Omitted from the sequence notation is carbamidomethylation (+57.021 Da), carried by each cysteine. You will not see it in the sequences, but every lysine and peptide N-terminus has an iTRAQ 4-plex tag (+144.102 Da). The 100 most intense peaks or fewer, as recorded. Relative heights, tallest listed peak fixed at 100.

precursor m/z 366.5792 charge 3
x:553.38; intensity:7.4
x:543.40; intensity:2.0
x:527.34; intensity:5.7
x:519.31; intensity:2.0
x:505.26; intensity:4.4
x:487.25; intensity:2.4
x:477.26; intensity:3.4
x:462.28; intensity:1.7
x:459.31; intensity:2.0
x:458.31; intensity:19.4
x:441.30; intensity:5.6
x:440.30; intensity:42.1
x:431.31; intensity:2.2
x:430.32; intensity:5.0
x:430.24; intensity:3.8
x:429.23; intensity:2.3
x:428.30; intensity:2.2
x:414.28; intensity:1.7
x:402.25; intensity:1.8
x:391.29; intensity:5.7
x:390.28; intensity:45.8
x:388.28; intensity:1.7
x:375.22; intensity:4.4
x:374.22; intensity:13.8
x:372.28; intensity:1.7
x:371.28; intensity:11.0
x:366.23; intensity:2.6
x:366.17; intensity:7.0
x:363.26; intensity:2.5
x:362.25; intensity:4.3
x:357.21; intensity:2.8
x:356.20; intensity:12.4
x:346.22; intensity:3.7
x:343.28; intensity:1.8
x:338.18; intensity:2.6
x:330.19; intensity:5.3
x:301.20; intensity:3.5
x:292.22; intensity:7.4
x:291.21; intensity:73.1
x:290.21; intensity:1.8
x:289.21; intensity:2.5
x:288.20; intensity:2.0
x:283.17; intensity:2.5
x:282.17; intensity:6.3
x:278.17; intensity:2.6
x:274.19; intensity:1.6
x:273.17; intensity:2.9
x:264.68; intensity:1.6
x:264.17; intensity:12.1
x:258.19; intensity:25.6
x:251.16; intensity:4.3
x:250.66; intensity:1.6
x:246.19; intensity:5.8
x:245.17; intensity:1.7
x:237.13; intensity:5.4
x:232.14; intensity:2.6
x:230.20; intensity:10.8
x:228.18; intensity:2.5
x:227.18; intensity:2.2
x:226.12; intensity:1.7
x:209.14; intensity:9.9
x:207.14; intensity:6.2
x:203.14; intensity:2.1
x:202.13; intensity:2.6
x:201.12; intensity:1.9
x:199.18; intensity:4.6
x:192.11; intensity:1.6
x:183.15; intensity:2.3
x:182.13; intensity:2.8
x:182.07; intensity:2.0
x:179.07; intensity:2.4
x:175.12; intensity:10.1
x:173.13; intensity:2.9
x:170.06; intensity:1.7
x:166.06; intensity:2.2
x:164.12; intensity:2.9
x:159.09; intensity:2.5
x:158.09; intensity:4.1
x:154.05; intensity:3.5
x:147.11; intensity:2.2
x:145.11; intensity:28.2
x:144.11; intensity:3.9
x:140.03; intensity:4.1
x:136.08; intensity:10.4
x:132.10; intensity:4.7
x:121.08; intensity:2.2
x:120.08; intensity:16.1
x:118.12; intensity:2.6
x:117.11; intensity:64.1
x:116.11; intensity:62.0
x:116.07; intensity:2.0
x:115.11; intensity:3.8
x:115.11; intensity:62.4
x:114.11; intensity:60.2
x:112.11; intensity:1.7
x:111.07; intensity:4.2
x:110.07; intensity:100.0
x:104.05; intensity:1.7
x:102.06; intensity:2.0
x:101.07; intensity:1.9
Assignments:
y(1) +K	291.21
y(2) +V	390.28
y(3) +H	527.34
y(3) 2+	264.17
b(1) +L	258.19
b(2) +I	371.28
b(3) +S	458.31
y(1)-NH3	274.19
y(2)-H2O	372.28
b(3)-H2O	440.30
b(4)-H2O	553.38
a(1)	230.20
a(2)	343.28
a(3)	430.32
int. IS-CO	173.13
int. IS	201.12
int. HV-CO	209.14
int. HV	237.13
int. SIH	338.18
H immonium	110.07
tag ion	145.11
reporter	114.11
reporter	115.11
reporter	115.11
reporter	116.11
reporter	117.11
H immonium isotope	111.07
reporter isotope	118.12
y(3) 2+ isotope	264.68
y(1) isotope	292.22
y(2) isotope	391.29
b(3)-H2O isotope	441.30
b(3) isotope	459.31
Matches:
1. LISIHVK	probable
Chemical formula: C46[13C]6H92N12[15N]2O11
Backbone bonds with an ion: 6 of 6
Protein match: Stalled ribosome sensor GCN1 (Gcn1, E9PVA8)
Position in protein: 2374-2380
Protein's organism: Mus musculus
Neutral mass: 1096.716 Da
Residues the ladder does not order: none

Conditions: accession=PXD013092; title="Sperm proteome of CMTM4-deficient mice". The sample under study is from Mus musculus. Conditions of this sample: material: sperm; itraq mix: Cmtm4 knockout and wild type. Enzyme: trypsin. Data were collected on Q Exactive.